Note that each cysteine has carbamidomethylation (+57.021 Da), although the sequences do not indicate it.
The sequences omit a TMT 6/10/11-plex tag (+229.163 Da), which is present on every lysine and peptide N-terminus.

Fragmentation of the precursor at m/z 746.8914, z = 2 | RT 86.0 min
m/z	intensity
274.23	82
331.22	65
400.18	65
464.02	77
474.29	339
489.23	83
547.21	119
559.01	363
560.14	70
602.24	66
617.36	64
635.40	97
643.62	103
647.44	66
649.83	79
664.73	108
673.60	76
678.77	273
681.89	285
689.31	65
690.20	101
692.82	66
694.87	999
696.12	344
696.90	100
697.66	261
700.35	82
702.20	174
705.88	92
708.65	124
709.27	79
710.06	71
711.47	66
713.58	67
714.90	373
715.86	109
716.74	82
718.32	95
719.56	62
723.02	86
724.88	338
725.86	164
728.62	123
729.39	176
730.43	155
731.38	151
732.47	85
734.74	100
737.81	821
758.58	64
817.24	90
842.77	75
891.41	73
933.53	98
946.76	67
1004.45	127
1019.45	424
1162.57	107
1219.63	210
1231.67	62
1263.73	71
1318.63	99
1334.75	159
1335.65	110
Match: TASAGTVSDAEVR
Confidence: near certain, 99%
Modified residues: only the fixed ones
Formula: C58[13C]4H106N17[15N]O24
Error: -3.3 ppm
Bonds covered: 9 of 12
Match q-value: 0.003
Source protein: Ras association (RalGDS/AF-6) and pleckstrin homology domains 1 (Raph1, A0A8I6A272)
Stretches of unproven order: A2-S3, S8-D9, A10-E11
Matched peaks: y2 at 274.23 | y4 at 474.29 | y9 at 933.53 | y10 at 1004.45 | y12 at 1162.57 | b1 at 331.22 | b3 at 489.23 | b5 at 617.36 | b6 at 718.32 | b7 at 817.24 | b9 at 1019.45 | b11 at 1219.63 | b12 at 1318.63 | b6-H2O at 700.35 | precursor-H2O(2+) at 737.81

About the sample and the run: The sample under study is from Rattus norvegicus. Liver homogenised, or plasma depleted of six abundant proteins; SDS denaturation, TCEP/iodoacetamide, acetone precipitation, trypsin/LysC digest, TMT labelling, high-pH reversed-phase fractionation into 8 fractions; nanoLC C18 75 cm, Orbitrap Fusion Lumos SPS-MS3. The sample: strain: Han Wistar (RjHan:WI); time: 12 weeks on diet; diet: CDAA and CSAA animals mixed in one TMT plex. Protein digestion was performed with trypsin. Precursors were fragmented using CID; instrument: Orbitrap Fusion Lumos. Low-resolution MS/MS; allow 0.5 m/z on fragment masses.